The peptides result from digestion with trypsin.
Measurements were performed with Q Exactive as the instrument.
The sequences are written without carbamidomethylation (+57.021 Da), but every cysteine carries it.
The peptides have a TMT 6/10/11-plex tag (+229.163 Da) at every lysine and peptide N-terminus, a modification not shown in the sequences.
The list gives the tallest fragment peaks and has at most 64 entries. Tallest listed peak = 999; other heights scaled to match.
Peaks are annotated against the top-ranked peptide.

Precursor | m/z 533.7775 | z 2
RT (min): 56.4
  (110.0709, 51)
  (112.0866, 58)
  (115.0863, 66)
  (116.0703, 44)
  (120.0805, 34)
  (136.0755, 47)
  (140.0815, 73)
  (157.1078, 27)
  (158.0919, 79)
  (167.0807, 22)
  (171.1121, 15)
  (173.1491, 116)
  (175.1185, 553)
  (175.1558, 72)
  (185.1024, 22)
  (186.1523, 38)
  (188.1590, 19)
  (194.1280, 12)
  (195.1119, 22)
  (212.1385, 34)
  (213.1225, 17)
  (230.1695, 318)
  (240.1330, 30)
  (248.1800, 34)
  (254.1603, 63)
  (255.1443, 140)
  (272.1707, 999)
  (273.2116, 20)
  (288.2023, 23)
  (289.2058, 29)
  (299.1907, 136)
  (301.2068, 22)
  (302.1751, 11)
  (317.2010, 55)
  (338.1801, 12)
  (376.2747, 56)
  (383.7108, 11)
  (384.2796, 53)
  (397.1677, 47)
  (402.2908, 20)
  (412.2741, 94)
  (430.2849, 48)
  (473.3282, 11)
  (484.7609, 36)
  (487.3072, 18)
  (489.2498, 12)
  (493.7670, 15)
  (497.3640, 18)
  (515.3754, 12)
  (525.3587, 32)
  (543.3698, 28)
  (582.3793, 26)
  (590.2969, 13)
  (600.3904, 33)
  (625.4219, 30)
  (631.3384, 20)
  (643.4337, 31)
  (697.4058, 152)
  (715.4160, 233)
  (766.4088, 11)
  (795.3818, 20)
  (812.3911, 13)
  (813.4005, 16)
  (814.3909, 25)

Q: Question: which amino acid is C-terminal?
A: Arginine, symbol R.

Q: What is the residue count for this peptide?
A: The peptide has 7 residues.

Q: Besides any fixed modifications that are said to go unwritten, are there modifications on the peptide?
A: Yes, modified as follows: phosphorylation on S1.

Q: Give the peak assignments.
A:
175.12 y(1) +R
272.17 y(2) +P
397.17 b(1) +S(ph)
795.38 b(5)
157.11 y(1)-H2O
158.09 y(1)-NH3
254.16 y(2)-H2O
255.14 y(2)-NH3
412.27 b(2)-H3PO4
525.36 b(3)-H3PO4
582.38 b(4)-H3PO4
697.41 b(5)-H3PO4
171.11 int(LG)
112.09 Imm-R-NH3
230.17 whole tag

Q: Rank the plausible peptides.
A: S(ph)LLGDPR
How sure: 0.99